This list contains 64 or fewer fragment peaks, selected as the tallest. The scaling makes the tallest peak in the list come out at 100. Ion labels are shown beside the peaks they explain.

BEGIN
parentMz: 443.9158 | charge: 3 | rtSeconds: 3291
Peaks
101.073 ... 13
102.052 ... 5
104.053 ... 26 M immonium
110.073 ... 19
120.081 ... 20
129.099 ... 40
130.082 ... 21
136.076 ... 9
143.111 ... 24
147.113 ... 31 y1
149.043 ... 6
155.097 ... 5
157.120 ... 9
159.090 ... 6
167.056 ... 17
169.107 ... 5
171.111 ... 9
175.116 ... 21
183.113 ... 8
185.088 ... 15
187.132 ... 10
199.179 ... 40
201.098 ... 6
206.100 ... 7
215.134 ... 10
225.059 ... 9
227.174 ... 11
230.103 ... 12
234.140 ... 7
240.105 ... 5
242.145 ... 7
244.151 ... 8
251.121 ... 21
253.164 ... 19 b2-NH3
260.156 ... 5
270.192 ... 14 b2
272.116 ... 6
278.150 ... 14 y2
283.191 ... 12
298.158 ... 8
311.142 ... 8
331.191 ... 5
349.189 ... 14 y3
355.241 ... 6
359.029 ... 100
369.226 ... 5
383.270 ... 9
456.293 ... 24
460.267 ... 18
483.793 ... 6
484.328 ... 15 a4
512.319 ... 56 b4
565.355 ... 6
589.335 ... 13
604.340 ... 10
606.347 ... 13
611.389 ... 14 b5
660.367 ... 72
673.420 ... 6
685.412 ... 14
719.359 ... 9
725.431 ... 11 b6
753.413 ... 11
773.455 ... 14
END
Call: LRLEVNQQAMK (near certain)
Modifications: none; Elemental formula: C56H100N18O17S; Error: +1.6 ppm; Explained intensity: 22%; Backbone bonds with an ion: 7 of 10; Precursor neutral mass: 1328.726 Da; Stretches of unproven order: L1-R2, L3-E4

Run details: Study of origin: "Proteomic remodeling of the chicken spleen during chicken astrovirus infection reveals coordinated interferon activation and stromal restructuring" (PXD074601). The sample is from Gallus gallus. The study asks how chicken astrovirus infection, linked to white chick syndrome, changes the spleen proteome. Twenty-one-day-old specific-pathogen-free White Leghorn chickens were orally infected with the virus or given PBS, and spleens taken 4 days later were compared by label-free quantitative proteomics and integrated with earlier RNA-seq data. Experimental condition: strain: specific-pathogen-free White Leghorn; material: spleen; time: 4 days post-infection. Digestion protease: trypsin. What were the spectra measured on? Q Exactive.